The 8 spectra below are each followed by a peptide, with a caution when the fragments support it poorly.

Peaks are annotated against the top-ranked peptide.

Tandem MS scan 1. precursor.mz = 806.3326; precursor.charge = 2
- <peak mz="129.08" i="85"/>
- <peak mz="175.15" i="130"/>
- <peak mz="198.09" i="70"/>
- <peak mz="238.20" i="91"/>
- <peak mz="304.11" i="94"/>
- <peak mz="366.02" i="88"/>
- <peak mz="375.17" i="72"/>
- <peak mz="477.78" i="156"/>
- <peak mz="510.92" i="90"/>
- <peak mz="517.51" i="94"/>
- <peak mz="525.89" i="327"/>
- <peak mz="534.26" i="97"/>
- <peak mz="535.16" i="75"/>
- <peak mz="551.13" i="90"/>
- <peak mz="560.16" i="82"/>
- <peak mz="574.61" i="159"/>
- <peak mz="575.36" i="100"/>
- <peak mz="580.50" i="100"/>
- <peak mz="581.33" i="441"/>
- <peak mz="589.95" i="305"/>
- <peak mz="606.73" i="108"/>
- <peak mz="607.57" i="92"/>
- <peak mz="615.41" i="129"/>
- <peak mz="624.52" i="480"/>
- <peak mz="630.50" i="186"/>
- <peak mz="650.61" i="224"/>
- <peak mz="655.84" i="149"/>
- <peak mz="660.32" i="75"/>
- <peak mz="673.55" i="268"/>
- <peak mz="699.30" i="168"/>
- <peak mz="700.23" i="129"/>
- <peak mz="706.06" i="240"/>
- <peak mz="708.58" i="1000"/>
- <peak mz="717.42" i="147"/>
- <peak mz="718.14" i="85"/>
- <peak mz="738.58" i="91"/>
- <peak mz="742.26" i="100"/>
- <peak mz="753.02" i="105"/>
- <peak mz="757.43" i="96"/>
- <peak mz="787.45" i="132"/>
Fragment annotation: 175.15 (y1), 238.20 (b3-H3PO4), 304.11 (y2), 366.02 (b4-H3PO4), 525.89 (y9-H3PO4++), 560.16 (b6-H3PO4), 589.95 (y10-H3PO4++), 757.43 (precursor-H3PO4++), 787.45 (y6)
Best candidate: APS[Phospho]QPPS[Phospho]PTREER
Estimated probability: 0.90
Close rivals: APS[Phospho]QPPSPT[Phospho]REER (prob. 0.05)
The site of the modification is ambiguous.
Mods: phosphorylation on S3 and phosphorylation on S7 | Elemental formula: C60H100N20O28P2 | Monoisotopic mass: 1610.6491 Da | Error: +0.9 ppm

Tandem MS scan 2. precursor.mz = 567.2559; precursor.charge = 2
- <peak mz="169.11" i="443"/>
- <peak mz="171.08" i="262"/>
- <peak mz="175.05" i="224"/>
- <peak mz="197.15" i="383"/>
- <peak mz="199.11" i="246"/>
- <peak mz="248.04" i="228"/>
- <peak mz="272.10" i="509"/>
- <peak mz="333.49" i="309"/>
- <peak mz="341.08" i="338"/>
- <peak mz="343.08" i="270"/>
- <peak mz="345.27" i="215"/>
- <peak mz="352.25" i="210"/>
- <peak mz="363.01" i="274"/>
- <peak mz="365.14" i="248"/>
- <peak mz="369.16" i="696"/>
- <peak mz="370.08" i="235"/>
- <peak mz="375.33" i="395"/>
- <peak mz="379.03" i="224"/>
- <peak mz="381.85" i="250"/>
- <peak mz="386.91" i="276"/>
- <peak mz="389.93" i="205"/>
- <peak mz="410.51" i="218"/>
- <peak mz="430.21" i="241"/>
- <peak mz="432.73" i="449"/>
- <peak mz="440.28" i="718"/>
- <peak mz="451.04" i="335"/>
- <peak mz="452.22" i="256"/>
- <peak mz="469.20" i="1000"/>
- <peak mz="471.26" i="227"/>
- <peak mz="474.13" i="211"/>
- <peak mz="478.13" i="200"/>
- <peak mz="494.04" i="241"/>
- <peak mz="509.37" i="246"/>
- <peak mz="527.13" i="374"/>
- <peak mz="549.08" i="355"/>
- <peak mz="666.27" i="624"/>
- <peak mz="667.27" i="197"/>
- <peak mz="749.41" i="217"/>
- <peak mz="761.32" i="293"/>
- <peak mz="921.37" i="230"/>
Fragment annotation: 171.08 (b2), 175.05 (y1), 272.10 (y2), 369.16 (y3 or b4-H3PO4), 375.33 (y7-H3PO4++), 432.73 (y8-H3PO4++), 440.28 (y4), 666.27 (y6), 667.27 (y6 isotope), 749.41 (y7-H3PO4), 921.37 (y9-H3PO4)
Best candidate: LGDT[Phospho]PEAPPR isolated at M+1
Estimated probability: 0.99
Mods: phosphorylation on T4 | Elemental formula: C45H74N13O19P | Monoisotopic mass: 1131.4962 Da | Organism: Mus musculus

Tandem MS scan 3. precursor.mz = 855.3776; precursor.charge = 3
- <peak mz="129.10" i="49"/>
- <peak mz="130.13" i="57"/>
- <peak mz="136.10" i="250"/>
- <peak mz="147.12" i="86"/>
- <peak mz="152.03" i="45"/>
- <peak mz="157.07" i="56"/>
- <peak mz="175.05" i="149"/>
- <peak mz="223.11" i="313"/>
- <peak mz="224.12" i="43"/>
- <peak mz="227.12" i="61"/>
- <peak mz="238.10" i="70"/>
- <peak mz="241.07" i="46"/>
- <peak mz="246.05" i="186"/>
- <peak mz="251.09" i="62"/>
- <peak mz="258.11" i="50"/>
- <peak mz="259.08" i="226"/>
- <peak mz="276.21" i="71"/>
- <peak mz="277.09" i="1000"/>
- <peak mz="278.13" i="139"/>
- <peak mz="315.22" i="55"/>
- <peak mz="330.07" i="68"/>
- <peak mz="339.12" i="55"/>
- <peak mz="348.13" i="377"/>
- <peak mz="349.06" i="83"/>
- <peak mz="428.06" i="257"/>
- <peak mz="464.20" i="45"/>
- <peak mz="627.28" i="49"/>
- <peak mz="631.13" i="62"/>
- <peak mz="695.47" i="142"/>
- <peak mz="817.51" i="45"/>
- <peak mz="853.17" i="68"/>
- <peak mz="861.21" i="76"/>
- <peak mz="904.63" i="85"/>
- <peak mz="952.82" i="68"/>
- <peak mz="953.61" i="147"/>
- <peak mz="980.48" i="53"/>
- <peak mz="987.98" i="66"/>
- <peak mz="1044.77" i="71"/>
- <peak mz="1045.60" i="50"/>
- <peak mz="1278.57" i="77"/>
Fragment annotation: 129.10 (y1-H2O), 130.13 (y1-NH3), 136.10 (immonium Y), 147.12 (y1), 223.11 (a2), 251.09 (b2), 258.11 (y2-H2O), 259.08 (y2-NH3), 276.21 (y2), 464.20 (y4), 627.28 (y5), 695.47 (y12++), 817.51 (y14++), 861.21 (y15++), 904.63 (y16++), 952.82 (y17++), 1044.77 (y19-H3PO4++)
Best candidate: SYQNS[Phospho]PSSEDGIRPLPEYSTEK
Estimated probability: 0.90
Mods: phosphorylation on S5 | Elemental formula: C106H163N28O44P | Monoisotopic mass: 2563.1116 Da | Error: -0.2 ppm | Organism: Mus musculus

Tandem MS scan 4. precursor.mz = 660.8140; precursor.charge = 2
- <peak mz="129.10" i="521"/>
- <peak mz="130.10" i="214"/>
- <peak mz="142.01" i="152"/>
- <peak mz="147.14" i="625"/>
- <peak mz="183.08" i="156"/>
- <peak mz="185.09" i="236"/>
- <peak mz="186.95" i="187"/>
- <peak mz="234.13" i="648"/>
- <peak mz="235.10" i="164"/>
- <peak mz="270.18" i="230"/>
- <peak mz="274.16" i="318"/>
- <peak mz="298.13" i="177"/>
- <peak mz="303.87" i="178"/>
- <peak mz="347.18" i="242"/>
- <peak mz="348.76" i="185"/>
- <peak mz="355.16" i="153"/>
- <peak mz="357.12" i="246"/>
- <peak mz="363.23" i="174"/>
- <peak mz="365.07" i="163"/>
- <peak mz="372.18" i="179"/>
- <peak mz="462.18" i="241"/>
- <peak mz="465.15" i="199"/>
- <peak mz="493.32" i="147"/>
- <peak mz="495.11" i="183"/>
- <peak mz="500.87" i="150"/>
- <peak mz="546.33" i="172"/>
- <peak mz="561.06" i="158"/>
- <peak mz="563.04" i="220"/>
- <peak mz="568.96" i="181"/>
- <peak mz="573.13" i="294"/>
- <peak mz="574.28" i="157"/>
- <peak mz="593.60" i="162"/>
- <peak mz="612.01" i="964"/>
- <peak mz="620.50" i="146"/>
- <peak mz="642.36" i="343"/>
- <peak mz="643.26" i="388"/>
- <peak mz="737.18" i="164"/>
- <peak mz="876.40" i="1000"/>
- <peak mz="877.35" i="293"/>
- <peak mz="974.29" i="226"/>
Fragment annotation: 129.10 (a1), 147.14 (y1), 234.13 (y2), 270.18 (b2), 347.18 (y3), 357.12 (b3), 462.18 (y4), 612.01 (precursor-H3PO4++), 643.26 (a5), 876.40 (b8-H3PO4), 877.35 (b8-H3PO4 isotope), 974.29 (b8)
Best candidate: RISFS[Phospho]TSDISK
Estimated probability: 0.40
Close rivals: RISFSTS[Phospho]DISK (prob. 0.30); RISFST[Phospho]SDISK (prob. 0.15); RIS[Phospho]FSTSDISK (prob. 0.10)
The site of the modification is ambiguous.
Organism: Mus musculus

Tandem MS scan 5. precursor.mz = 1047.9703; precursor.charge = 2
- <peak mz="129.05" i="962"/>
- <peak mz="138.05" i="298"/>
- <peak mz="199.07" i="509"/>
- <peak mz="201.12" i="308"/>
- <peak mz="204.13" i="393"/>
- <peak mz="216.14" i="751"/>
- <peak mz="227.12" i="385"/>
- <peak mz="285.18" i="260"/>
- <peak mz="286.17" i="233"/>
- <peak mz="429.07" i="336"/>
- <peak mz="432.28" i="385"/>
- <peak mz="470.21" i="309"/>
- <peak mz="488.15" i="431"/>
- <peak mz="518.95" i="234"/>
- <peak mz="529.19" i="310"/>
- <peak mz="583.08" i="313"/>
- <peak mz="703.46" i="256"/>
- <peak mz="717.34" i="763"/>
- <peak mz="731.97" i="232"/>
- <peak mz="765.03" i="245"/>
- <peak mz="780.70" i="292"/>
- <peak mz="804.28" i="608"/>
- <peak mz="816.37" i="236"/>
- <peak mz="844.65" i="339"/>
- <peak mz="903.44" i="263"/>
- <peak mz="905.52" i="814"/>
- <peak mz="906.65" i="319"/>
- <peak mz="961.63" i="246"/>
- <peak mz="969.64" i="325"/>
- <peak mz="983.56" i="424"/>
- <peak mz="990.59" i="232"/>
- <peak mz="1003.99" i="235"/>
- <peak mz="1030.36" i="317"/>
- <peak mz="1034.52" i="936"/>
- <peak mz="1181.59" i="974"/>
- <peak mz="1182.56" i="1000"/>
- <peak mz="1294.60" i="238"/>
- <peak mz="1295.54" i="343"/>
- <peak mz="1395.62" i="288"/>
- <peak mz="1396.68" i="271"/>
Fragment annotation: 199.07 (b2-NH3), 216.14 (b2), 285.18 (b3-H3PO4), 470.21 (a4), 703.46 (b7-H3PO4), 717.34 (y7), 804.28 (y8), 816.37 (b8-H3PO4), 905.52 (y9), 906.65 (y9 isotope), 1034.52 (y10), 1181.59 (y11), 1294.60 (y12), 1395.62 (y13), 1396.68 (y13 isotope)
Best candidate: SKS[Phospho]DSDTLFETSPSSVATR
Estimated probability: 0.65
Close rivals: SKSDS[Phospho]DTLFETSPSSVATR (prob. 0.25)
The site of the modification is ambiguous.

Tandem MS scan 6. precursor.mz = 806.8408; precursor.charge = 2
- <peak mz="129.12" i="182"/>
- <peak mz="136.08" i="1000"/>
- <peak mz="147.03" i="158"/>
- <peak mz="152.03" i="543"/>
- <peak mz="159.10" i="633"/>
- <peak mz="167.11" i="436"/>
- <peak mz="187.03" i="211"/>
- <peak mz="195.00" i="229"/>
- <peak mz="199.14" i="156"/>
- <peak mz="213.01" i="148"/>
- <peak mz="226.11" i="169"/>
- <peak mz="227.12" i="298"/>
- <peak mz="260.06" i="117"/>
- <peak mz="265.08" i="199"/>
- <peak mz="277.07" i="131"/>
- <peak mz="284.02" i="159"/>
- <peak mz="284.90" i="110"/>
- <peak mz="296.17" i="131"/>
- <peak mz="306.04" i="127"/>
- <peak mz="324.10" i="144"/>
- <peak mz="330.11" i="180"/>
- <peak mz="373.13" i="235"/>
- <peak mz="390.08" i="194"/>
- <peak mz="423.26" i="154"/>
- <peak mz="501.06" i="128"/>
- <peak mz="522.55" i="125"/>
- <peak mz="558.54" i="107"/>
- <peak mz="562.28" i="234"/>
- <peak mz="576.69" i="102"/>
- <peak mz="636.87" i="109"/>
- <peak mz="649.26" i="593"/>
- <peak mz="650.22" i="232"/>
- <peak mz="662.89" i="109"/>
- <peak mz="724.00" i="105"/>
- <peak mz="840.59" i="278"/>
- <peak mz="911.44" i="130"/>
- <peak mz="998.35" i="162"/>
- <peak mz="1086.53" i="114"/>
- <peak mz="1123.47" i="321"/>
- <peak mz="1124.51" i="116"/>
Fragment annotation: 129.12 (y1-H2O), 136.08 (immonium Y), 147.03 (y1), 159.10 (a2), 187.03 (b2), 260.06 (y2), 423.26 (y3), 649.26 (y5), 650.22 (y5 isotope), 911.44 (y7), 998.35 (y8)
Best candidate: SVSS[Phospho]SSSFDPEYIK
Estimated probability: 0.35
Close rivals: SVS[Phospho]SSSSFDPEYIK (prob. 0.25); SVSSS[Phospho]SSFDPEYIK (prob. 0.25); SVSSSS[Phospho]SFDPEYIK (prob. 0.10)
The site of the modification is ambiguous.
Organism: Mus musculus

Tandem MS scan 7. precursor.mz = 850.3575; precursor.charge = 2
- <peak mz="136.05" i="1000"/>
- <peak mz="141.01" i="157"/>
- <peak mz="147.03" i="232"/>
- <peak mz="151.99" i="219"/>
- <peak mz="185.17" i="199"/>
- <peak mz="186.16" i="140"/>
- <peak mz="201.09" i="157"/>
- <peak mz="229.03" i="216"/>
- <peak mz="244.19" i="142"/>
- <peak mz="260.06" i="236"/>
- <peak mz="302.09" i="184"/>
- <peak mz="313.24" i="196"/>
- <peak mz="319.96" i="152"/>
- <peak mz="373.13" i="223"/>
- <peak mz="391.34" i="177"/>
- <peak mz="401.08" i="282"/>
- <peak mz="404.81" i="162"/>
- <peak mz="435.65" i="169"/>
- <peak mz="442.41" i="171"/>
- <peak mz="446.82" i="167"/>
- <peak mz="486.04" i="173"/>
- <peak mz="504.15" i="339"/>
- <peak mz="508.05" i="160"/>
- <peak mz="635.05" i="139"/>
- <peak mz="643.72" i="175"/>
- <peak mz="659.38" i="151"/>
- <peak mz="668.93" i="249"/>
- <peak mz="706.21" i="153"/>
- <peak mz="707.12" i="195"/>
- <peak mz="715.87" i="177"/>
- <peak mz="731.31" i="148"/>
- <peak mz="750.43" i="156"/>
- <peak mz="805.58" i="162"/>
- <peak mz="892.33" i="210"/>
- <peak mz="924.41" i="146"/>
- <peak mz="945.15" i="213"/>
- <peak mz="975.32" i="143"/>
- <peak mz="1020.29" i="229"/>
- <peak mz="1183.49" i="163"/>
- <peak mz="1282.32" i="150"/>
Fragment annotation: 147.03 (y1), 260.06 (y2), 319.96 (b3-H3PO4), 446.82 (y8++), 504.15 (y4), 706.21 (y6), 892.33 (y8), 1020.29 (y10), 1183.49 (y11)
Best candidate: YS[Phospho]SVYGASVSDEDLK
Estimated probability: 0.55
Close rivals: YSS[Phospho]VYGASVSDEDLK (prob. 0.45)
The site of the modification is ambiguous.
Organism: Mus musculus

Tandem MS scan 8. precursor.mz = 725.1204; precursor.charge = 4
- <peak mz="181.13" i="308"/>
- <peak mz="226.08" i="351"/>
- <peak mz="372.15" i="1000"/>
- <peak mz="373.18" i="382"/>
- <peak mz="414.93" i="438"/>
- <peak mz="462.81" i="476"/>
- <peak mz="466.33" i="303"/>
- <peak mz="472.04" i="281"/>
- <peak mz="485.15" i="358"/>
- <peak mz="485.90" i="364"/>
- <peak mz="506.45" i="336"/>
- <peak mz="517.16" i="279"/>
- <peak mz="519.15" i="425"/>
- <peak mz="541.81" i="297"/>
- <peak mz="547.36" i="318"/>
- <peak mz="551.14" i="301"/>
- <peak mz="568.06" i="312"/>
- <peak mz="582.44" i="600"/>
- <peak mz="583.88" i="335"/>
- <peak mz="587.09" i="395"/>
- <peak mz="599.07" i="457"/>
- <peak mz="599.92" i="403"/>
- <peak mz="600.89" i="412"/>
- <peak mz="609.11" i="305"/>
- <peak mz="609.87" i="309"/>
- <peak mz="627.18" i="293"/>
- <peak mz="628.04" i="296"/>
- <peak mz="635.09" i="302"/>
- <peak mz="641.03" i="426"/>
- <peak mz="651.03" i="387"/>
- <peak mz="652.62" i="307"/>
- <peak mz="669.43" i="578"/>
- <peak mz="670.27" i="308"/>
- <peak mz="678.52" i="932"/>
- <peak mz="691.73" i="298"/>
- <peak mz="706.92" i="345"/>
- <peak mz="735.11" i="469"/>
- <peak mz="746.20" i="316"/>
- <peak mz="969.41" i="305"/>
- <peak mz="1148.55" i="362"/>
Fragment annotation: no assignments
Best candidate: none found

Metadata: Sample from Mus musculus. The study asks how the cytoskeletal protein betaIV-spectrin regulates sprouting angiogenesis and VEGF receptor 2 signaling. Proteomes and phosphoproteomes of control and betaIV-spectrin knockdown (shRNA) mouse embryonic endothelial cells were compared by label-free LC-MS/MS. The spectra were recorded on Orbitrap Fusion Lumos. Low-resolution MS/MS; allow 0.5 m/z on fragment masses.